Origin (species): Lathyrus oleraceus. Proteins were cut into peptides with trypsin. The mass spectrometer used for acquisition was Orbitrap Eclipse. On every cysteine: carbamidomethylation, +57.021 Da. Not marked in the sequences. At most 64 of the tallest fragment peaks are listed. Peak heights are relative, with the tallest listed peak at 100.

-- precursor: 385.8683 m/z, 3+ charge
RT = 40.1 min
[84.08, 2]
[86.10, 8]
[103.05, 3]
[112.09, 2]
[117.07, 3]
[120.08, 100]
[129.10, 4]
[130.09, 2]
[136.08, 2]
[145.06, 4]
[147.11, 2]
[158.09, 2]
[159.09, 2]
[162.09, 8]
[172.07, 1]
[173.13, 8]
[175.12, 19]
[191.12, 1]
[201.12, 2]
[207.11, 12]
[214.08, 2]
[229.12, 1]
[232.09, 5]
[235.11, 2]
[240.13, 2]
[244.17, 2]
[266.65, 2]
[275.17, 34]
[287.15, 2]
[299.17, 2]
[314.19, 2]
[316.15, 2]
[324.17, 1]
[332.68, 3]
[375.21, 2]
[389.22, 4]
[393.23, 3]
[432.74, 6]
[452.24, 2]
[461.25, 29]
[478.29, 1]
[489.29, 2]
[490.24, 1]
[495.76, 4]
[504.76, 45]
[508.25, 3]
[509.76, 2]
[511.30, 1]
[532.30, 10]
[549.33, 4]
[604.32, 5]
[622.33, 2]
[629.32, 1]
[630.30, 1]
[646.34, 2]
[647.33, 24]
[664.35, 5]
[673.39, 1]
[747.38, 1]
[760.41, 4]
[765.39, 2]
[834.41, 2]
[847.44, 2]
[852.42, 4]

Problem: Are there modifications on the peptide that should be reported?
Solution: Modifications to report: none.

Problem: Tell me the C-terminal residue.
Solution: Arginine, written R.

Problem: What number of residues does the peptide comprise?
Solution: 10 residues.

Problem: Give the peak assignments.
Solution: 175.12 = y1, 478.29 = y3, 549.33 = y4, 275.17 = y4 2+, 664.35 = y5, 332.68 = y5 2+, 389.22 = y6 2+, 432.74 = y7 2+, 461.25 = y8 2+, 504.76 = y9 2+, 235.11 = b2, 158.09 = y1-NH3, 314.19 = y2-NH3, 532.30 = y4-NH3, 266.65 = y4-NH3 2+, 646.34 = y5-H2O, 647.33 = y5-NH3, 324.17 = y5-NH3 2+, 760.41 = y6-NH3, 847.44 = y7-NH3, 452.24 = y8-H2O 2+, 495.76 = y9-H2O 2+, 207.11 = a2, 117.07 = int SG-CO, 145.06 = int SG, 173.13 = int SI-CO, 201.12 = int SI, 214.08 = int SGS-H2O, 229.12 = int ID, 232.09 = int SGS, 316.15 = int SID, 375.21 = int AFR, 490.24 = int DAFR, 86.10 = imm(L/I), 112.09 = imm(R-NH3), 120.08 = imm(F)

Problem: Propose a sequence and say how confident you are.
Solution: FSGSIDAFRR 0.99

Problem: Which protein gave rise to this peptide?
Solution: Mitochondrial carnitine/acylcarnitine carrier-like protein (KIW84_023946, A0A9D5B751, Pisum sativum), residues 248 to 257.